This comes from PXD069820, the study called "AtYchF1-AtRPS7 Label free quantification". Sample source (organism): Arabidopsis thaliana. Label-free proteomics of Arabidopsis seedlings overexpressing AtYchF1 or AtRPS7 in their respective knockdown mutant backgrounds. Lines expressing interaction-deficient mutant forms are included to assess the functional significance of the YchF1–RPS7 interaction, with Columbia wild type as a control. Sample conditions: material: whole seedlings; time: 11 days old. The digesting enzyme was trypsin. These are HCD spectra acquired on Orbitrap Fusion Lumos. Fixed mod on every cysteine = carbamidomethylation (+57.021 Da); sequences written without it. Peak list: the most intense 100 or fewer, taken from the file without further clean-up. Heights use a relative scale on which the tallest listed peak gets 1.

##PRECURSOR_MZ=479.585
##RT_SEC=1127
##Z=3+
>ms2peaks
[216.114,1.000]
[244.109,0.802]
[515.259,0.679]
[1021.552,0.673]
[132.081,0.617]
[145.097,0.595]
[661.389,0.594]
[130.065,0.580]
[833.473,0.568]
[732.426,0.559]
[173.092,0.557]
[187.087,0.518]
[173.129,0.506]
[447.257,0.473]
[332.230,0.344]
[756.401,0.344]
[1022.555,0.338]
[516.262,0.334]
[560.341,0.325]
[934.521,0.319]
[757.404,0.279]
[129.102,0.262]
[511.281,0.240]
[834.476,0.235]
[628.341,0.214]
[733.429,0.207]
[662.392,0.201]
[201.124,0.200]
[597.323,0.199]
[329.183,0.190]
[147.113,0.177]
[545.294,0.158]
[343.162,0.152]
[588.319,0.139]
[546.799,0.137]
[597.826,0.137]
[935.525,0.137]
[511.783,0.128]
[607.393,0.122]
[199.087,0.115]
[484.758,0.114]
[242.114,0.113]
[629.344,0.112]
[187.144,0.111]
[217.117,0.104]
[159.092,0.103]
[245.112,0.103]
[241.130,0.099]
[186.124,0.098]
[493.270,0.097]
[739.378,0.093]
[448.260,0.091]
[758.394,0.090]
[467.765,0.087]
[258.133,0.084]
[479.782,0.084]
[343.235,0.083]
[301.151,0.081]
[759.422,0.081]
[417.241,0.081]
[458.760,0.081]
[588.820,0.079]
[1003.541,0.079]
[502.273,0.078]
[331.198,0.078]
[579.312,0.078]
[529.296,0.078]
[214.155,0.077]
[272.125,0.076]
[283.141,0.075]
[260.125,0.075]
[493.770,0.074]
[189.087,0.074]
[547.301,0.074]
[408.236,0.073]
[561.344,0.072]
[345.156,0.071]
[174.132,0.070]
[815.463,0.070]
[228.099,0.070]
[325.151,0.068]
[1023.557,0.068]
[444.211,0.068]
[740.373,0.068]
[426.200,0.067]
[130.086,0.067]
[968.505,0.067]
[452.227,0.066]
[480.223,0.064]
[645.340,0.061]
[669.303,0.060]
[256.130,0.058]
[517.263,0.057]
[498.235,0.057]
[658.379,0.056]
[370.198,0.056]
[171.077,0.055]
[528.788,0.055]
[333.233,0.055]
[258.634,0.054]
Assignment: GWTASTTATIDGKK
Assignment confidence: 99%
Runners-up: -
Formula: C62H101N17O22; Calculated monoisotopic mass: 1435.7307 Da; Matched intensity: 60%; Cleavages seen: 11 of 13; Order not fixed by the main ion series: G1-W2, G12-K13
Identified fragments: 216.11 (a2); 244.11 (b2); 1021.55 (y10); 145.10 (int(TA-CO)); 661.39 (y6); 833.47 (y8); 732.43 (y7); 173.09 (int(TA)); 447.26 (y4); 332.23 (y3); 1022.56 (y10 13C); 560.34 (y5); 934.52 (y9); 129.10 (y1-H2O); 511.28 (y10++); 834.48 (y8 13C); 733.43 (y7 13C); 662.39 (y6 13C); 597.32 (y12++); 147.11 (y1); 588.32 (y12-H2O++); 546.80 (y11++); 597.83 (y12++ 13C); 935.53 (y9 13C); 511.78 (y10++ 13C); 242.11 (int(TAS-H2O)); 217.12 (a2 13C); 159.09 (W immonium); 245.11 (b2 13C); 186.12 (int(GK)); 448.26 (y4 13C); 467.77 (y9++); 301.15 (int(DGK)); 417.24 (y8++); 458.76 (y9-H2O++); 588.82 (y12-H2O++ 13C); 1003.54 (y10-H2O); 502.27 (y10-H2O++); 331.20 (y6++); 260.13 (int(TAS)); 189.09 (int(ST)); 547.30 (y11++ 13C); 408.24 (y8-H2O++); 561.34 (y5 13C); 345.16 (b3); 815.46 (y8-H2O); 1023.56 (y10 13C2); 130.09 (y1-NH3); 171.08 (int(ST-H2O)); 333.23 (y3 13C)
Probable co-eluting peptide: EATLSDPVK/2 at m/z 480.25, with 343.24 (y3); 545.29 (y5); 658.38 (y6); 759.42 (y7)